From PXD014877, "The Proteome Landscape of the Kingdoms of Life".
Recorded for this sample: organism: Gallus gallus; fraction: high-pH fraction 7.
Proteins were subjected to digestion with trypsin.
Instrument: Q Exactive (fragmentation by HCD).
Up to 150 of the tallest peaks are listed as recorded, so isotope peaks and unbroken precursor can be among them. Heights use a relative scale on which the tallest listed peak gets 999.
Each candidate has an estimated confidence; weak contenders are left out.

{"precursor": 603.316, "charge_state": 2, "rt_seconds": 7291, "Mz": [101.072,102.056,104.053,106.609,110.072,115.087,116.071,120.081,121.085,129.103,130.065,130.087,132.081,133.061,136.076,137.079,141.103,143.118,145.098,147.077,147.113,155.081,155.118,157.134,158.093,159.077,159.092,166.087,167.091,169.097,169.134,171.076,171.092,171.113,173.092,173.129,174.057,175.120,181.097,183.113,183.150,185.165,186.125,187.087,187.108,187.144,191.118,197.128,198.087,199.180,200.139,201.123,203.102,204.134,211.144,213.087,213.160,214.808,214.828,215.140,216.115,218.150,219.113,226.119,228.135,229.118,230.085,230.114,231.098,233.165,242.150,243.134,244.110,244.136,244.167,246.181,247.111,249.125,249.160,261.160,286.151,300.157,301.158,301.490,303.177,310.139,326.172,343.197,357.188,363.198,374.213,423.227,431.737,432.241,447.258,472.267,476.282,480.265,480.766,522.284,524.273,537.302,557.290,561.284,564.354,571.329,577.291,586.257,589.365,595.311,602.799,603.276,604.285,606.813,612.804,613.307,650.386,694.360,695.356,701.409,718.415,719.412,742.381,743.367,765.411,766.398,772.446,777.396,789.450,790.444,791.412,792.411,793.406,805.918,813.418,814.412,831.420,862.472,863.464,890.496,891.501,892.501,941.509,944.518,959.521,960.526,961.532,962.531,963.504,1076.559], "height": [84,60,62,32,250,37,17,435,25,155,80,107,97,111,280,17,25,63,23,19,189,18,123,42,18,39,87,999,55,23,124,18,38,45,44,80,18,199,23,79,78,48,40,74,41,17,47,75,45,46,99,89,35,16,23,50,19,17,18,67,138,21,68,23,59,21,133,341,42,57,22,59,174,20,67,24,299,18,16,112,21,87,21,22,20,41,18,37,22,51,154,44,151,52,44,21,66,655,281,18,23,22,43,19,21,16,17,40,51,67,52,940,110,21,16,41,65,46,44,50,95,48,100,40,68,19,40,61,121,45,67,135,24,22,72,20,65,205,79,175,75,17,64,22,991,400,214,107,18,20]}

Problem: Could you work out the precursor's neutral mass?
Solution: Neutral mass = 2 × (m/z − 1.00728) = 1204.617 Da.

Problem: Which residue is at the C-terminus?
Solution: K = lysine.

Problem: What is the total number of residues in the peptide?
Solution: The peptide is 11 residues long.

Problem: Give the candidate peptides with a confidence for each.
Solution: VM[+15.9949]PPDLTAFAK
ID confidence: 99%
Alternative assignments: none close

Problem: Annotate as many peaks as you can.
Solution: 147.113 y1+; 218.150 y2+; 537.302 y5+; 650.386 y6+; 765.411 y7+; 862.472 y8+; 431.737 y8++; 959.521 y9+; 480.265 y9++; 247.111 b2+; 129.103 y1-H2O+; 130.087 y1-NH3+; 200.139 y2-H2O+; 201.123 y2-NH3+; 423.227 y8-NH3++; 941.509 y9-H2O+; 183.113 b2-CH4SO+; 219.113 a2+; 310.139 int PPD; 326.172 int PDL; 524.273 int PPDLT; 595.311 int PPDLTA; 104.053 Imm-M; 120.081 Imm-F; 121.085 Imm-F isotope; 432.241 y8++ isotope; 480.766 y9++ isotope; 960.526 y9+ isotope; 961.532 y9+ 2nd isotope; 962.531 y9+ 3rd isotope

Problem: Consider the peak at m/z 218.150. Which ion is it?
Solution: The m/z 218.150 peak is y2+, meaning the last 2 residues (AK), charge 1+.

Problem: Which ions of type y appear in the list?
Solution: y1, y2, y5, y6, y7, y8 and y9.